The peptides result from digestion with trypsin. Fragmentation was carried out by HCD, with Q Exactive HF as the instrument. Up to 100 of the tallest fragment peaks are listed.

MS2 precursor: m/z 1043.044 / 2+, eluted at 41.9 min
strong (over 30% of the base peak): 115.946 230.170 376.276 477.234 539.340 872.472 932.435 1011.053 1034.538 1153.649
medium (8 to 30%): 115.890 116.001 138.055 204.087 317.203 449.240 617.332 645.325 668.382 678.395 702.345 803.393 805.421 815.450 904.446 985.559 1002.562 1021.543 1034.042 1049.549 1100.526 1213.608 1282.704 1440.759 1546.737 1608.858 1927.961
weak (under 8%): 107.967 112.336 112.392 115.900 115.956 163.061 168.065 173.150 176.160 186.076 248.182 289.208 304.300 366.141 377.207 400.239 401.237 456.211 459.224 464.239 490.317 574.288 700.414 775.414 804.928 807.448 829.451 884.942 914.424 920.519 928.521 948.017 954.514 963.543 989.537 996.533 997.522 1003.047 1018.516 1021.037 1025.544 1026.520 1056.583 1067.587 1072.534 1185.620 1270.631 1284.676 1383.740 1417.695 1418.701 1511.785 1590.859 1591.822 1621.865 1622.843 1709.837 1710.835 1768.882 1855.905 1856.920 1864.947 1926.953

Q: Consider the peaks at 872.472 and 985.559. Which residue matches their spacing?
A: The step is 113.087; leucine or isoleucine (L/I) has residue mass 113.084 and matches it.

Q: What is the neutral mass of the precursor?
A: 2084.073 Da, i.e. (m/z − 1.00728) × 2.

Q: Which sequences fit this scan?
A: [TMT6plex]-SC[Carbamidomethyl]PAGTEPALGFEYK[TMT6plex]
How sure: very strong
Alternatives: none in contention

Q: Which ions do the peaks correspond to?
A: 376.276 [y1+], 539.340 [y2+], 668.382 [y3+], 815.450 [y4+], 872.472 [y5+], 985.559 [y6+], 1153.649 [y8+], 1383.740 [y10+], 1440.759 [y11+], 1511.785 [y12+], 1608.858 [y13+], 804.928 [y13++], 1768.882 [y14+], 884.942 [y14++], 317.203 [b1+], 477.234 [b2+], 574.288 [b3+], 645.325 [b4+], 702.345 [b5+], 803.393 [b6+], 932.435 [b7+], 1100.526 [b9+], 1213.608 [b10+], 1270.631 [b11+], 1417.695 [b12+], 1546.737 [b13+], 1591.822 [y13-NH3+], 459.224 [b2-H2O+], 914.424 [b7-H2O+], 289.208 [a1+], 449.240 [a2+], 617.332 [a4+], 904.446 [a7+], 1072.534 [a9+], 1185.620 [a10+], 1034.042 [parent-H2O++], 456.211 [int(PAGTE)], 230.170 [intact tag], 1034.538 [parent-H2O++ isotope], 1418.701 [b12+ isotope]